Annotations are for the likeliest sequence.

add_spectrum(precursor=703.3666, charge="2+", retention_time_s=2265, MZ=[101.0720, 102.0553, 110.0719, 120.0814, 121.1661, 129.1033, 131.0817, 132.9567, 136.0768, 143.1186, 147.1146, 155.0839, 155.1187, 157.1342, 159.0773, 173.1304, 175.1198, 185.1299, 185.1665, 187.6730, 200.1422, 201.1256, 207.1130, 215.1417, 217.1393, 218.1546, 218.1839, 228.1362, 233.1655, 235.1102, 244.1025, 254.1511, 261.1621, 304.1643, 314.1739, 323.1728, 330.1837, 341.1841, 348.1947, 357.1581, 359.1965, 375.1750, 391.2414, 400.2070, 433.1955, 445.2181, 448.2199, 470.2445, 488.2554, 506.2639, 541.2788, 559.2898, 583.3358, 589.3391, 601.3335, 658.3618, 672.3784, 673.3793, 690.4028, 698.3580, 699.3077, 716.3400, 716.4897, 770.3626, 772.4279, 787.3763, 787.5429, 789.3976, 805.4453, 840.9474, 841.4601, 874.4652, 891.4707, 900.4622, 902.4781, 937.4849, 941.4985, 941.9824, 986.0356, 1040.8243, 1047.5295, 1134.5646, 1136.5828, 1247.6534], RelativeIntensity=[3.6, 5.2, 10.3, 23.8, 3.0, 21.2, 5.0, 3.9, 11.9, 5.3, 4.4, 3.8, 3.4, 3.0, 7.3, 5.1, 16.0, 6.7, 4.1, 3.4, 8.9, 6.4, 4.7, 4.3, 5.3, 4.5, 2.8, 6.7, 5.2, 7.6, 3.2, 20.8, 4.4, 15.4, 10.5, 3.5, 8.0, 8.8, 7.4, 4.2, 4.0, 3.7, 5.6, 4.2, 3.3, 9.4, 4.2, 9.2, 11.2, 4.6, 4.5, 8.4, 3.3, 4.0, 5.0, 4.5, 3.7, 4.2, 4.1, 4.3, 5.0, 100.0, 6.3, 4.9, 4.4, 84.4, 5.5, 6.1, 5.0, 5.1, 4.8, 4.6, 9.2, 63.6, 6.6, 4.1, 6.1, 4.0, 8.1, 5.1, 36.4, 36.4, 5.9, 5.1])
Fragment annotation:
m/z 175.12: y1 +R
m/z 304.16: y2 +E
m/z 716.34: y5 +PWE
m/z 787.38: y6 +A
m/z 900.46: y7 +L
m/z 1047.53: y8 +F
m/z 1134.56: y9 +S
m/z 1247.65: y10 +L
m/z 159.08: b2 +GT
m/z 359.20: b4 +LS
m/z 506.26: b5 +F
m/z 699.31: y5-NH3
m/z 254.15: b3-H2O
m/z 341.18: b4-H2O
m/z 488.26: b5-H2O
m/z 601.33: b6-H2O
m/z 672.38: b7-H2O
m/z 131.08: a2
m/z 157.13: int LA-CO
m/z 173.13: int LS-CO
m/z 185.13: int LA
m/z 201.13: int LS
m/z 207.11: int SF-CO
m/z 215.14: int TL
m/z 233.17: int FL-CO
m/z 235.11: int SF
m/z 261.16: int FL
m/z 330.18: int LSF-H2O
m/z 348.19: int LSF
m/z 102.06: imm. E
m/z 120.08: imm. F
Proposed sequence: GTLSFLAPWEER [99%]
Modifications: none | Theoretical neutral mass: 1404.7038 Da | Intensity explained: 64% | Measured neutral mass: 1404.719 Da | Order not shown by the fragments: G1-T2, P8-E10

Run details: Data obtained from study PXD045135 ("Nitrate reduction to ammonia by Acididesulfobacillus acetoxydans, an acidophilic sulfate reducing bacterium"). Origin (species): Acididesulfobacillus acetoxydans. Conditions of this sample: strain: DSM 29876; material: cells; medium: anoxic basal medium with glycerol and yeast extract; time: mid-exponential phase; treatment: nitrate as electron acceptor (20 mM nitrate). The proteins had been digested by trypsin. Spectra were acquired by HCD fragmentation; the instrument was Orbitrap Exploris 480.